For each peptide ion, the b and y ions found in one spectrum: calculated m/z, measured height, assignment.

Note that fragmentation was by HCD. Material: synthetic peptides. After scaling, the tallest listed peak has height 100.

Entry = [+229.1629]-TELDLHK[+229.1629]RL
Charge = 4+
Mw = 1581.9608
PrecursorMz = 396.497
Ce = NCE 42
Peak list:
261.511 ... 14.00 "y4^3"
288.203 ... 10.00 "y2"
323.234 ... 18.99 "y3^2"
331.218 ... 89.01 "b1"
375.243 ... 2.00 "y7^3"
391.764 ... 75.98 "y4^2"
448.306 ... 25.00 "y5^2"
460.260 ... 100.00 "b2"
505.819 ... 17.00 "y6^2"
562.361 ... 2.00 "y7^2"
573.345 ... 8.00 "b3"
688.371 ... 14.00 "b4"

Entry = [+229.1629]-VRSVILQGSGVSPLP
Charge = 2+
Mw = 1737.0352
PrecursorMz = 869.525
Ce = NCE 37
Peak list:
116.071 ... 22.00 "y1"
229.155 ... 10.00 "y2"
326.207 ... 14.00 "y3"
329.239 ... 6.00 "b1"
413.239 ... 11.00 "y4"
485.340 ... 4.00 "b2"
513.337 ... 14.00 "b7^2"
541.848 ... 12.00 "b8^2"
585.364 ... 23.00 "b9^2"
613.875 ... 91.99 "b10^2"
663.409 ... 66.99 "b11^2"
671.440 ... 5.00 "b4"
706.925 ... 100.00 "b12^2"
755.451 ... 17.00 "b13^2"
784.524 ... 11.00 "b5"
811.993 ... 14.00 "b14^2"
897.608 ... 13.00 "b6"
1025.667 ... 11.00 "b7"
1082.688 ... 5.00 "b8"
1169.720 ... 4.00 "b9"
1226.742 ... 17.00 "b10"
1325.810 ... 14.00 "b11"
1412.842 ... 17.00 "b12"

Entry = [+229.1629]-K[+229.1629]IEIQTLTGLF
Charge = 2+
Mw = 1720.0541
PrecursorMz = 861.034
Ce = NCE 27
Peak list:
166.086 ... 2.00 "y1"
279.170 ... 4.00 "y2"
336.192 ... 1.00 "y3"
437.239 ... 4.00 "y4"
535.852 ... 13.00 "b5^2"
550.324 ... 2.00 "y5"
586.376 ... 32.01 "b6^2"
587.428 ... 2.00 "b1"
642.918 ... 50.00 "b7^2"
651.371 ... 1.00 "y6"
693.442 ... 58.01 "b8^2"
721.953 ... 100.00 "b9^2"
778.495 ... 74.02 "b10^2"
829.555 ... 4.00 "b3"
942.639 ... 5.00 "b4"
1070.697 ... 6.00 "b5"
1171.745 ... 5.00 "b6"
1284.829 ... 6.00 "b7"
1385.877 ... 2.00 "b8"
1442.898 ... 2.00 "b9"

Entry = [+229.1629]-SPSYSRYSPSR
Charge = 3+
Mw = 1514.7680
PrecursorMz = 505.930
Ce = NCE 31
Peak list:
175.119 ... 62.01 "y1"
180.106 ... 2.00 "y3^2"
223.622 ... 3.00 "y4^2"
262.151 ... 2.00 "y2"
305.153 ... 3.00 "y5^2"
317.202 ... 23.00 "b1"
359.204 ... 25.00 "y3"
383.204 ... 2.00 "y6^2"
426.720 ... 4.00 "y7^2"
446.236 ... 32.01 "y4"
454.245 ... 40.99 "b6^2"
501.287 ... 41.99 "b3"
508.251 ... 4.00 "y8^2"
535.777 ... 8.00 "b7^2"
551.767 ... 2.00 "y9^2"
579.293 ... 58.98 "b8^2"
600.294 ... 40.99 "y10^2"
609.299 ... 54.98 "y5"
627.819 ... 2.00 "b9^2"
664.350 ... 30.00 "b4"
671.335 ... 100.00 "b10^2"
751.382 ... 10.00 "b5"

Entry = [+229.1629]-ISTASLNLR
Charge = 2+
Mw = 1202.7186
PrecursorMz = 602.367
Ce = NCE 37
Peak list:
175.119 ... 7.81 "y1"
288.203 ... 1.32 "y2"
343.254 ... 4.73 "b1"
402.246 ... 0.66 "y3"
430.286 ... 1.98 "b2"
515.330 ... 0.77 "y4"
531.334 ... 2.42 "b3"
602.362 ... 100.00 "y5"
673.399 ... 1.65 "y6"
689.403 ... 10.12 "b5"
774.447 ... 2.42 "y7"
802.487 ... 3.63 "b6"
861.479 ... 11.00 "y8"
916.530 ... 6.16 "b7"
1029.614 ... 2.31 "b8"

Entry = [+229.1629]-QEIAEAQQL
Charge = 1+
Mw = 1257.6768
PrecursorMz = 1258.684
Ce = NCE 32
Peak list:
260.160 ... 2.00 "y2"
358.229 ... 31.01 "b1"
388.219 ... 1.00 "y3"
487.271 ... 91.99 "b2"
600.355 ... 72.02 "b3"
659.336 ... 1.00 "y6"
671.393 ... 64.01 "b4"
800.435 ... 100.00 "b5"
871.472 ... 56.98 "b6"
999.531 ... 39.99 "b7"
1127.589 ... 18.99 "b8"

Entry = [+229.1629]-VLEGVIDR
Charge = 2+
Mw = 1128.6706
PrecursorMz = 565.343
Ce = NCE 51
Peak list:
175.119 ... 100.00 "y1"
290.146 ... 7.00 "y2"
329.239 ... 48.00 "b1"
403.230 ... 4.00 "y3"
442.323 ... 25.00 "b2"
502.298 ... 1.00 "y4"
559.320 ... 12.00 "y5"
571.365 ... 29.00 "b3"
628.387 ... 40.99 "b4"
688.362 ... 2.00 "y6"
727.455 ... 3.00 "b5"
801.446 ... 3.00 "y7"

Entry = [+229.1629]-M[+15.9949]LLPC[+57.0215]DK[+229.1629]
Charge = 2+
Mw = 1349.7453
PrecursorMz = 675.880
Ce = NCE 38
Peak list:
374.697 ... 10.00 "y4^2"
376.276 ... 100.00 "y1"
377.206 ... 29.00 "b1"
431.239 ... 1.00 "y5^2"
490.290 ... 23.00 "b2"
491.303 ... 15.00 "y2"
603.374 ... 17.00 "b3"
651.333 ... 8.00 "y3"
748.386 ... 93.02 "y4"
861.470 ... 12.00 "y5"
974.554 ... 7.00 "y6"

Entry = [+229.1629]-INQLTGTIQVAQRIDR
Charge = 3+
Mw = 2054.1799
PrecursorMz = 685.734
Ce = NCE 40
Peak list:
175.119 ... 100.00 "y1"
280.169 ... 3.00 "y4^2"
290.146 ... 7.00 "y2"
343.254 ... 26.00 "b1"
344.198 ... 1.00 "y5^2"
379.717 ... 3.00 "y6^2"
403.230 ... 11.00 "y3"
429.251 ... 4.00 "y7^2"
457.297 ... 28.00 "b2"
493.281 ... 3.00 "y8^2"
549.823 ... 3.00 "y9^2"
585.356 ... 68.99 "b3"
600.346 ... 4.00 "y10^2"
628.857 ... 6.00 "y11^2"
679.381 ... 9.00 "y12^2"
698.440 ... 35.01 "b4"
735.923 ... 5.00 "y13^2"
758.427 ... 3.00 "y6"
799.488 ... 17.00 "b5"
799.952 ... 4.00 "y14^2"
826.986 ... 3.00 "b13^2"
856.509 ... 21.00 "b6"
856.974 ... 16.00 "y15^2"
857.495 ... 27.00 "y7"
883.528 ... 2.00 "b14^2"
941.041 ... 18.01 "b15^2"
957.557 ... 30.00 "b7"
985.554 ... 3.00 "y8"
1070.641 ... 6.00 "b8"
1098.638 ... 1.00 "y9"
1198.699 ... 7.00 "b9"
1199.686 ... 4.00 "y10"
1256.707 ... 2.00 "y11"
1357.755 ... 2.00 "y12"

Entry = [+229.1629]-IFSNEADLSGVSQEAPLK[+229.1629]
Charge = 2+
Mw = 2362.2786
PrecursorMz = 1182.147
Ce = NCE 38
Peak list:
343.254 ... 43.99 "b1"
376.276 ... 58.01 "y1"
489.360 ... 5.00 "y2"
490.323 ... 23.00 "b2"
577.355 ... 12.00 "b3"
586.413 ... 100.00 "y3"
657.450 ... 37.99 "y4"
691.398 ... 11.00 "b4"
786.492 ... 9.00 "y5"
820.440 ... 22.00 "b5"
891.477 ... 11.00 "b6"
914.551 ... 4.00 "y6"
1001.583 ... 15.00 "y7"
1006.504 ... 47.00 "b7"
1100.651 ... 2.00 "y8"
1119.588 ... 11.00 "b8"
1157.673 ... 6.00 "y9"
1206.620 ... 7.00 "b9"
1244.705 ... 8.00 "y10"
1263.642 ... 9.00 "b10"
1357.789 ... 4.00 "y11"
1362.710 ... 6.00 "b11"
1449.742 ... 2.00 "b12"
1472.816 ... 1.00 "y12"
1543.853 ... 2.00 "y13"
1777.881 ... 1.00 "b15"